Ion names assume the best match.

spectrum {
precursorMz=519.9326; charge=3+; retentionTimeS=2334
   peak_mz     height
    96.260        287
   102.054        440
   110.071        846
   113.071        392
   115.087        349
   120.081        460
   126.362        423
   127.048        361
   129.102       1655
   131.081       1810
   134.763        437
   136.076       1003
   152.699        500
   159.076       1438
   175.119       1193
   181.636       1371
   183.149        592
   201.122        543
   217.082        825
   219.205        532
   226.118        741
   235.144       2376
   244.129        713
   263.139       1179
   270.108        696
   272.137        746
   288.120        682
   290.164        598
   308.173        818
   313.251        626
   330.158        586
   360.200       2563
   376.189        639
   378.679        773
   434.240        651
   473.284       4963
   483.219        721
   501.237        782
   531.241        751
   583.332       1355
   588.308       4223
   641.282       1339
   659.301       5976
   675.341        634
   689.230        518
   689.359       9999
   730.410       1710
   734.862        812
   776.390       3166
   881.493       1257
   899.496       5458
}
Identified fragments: y_1 +R at 175.119, y_3 +AN at 360.200, y_4 +L at 473.284, y_5 +D at 588.308, y_6 +T at 689.359, y_8 +PL at 899.496, b_2 +AS at 159.076, b_3 +E at 288.120, b_5 +DK at 531.241, b_6 +Q at 659.301, b_6++ at 330.158, b_7++ +P at 378.679, y_2-NH3 at 272.137, y_8-H2O at 881.493, b_3-H2O at 270.108, a_2 at 131.081, internal SE at 217.082, internal QP at 226.118, internal DK at 244.129, Imm-E at 102.054
Sequence: ASEDKQPLTDLANR
Probability correct: 99%
Modified residues: none
Chemical formula: C64H108N20O25
Mass error: -2.2 ppm
Bond coverage: 10 of 13
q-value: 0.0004
Observed mass: 1556.776 Da
Stretches of unproven order: A1-S2, D4-K5, A12-N13

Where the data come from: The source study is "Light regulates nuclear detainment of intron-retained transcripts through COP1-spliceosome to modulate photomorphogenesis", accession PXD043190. The sample originates from Arabidopsis thaliana. Conditions of this sample: genotype: DCS2 overexpression (YFP tag); treatment: immunoprecipitation bait DCS2 (YFP tag). The peptides come from proteins digested with trypsin. Instrument: Orbitrap Fusion, HCD.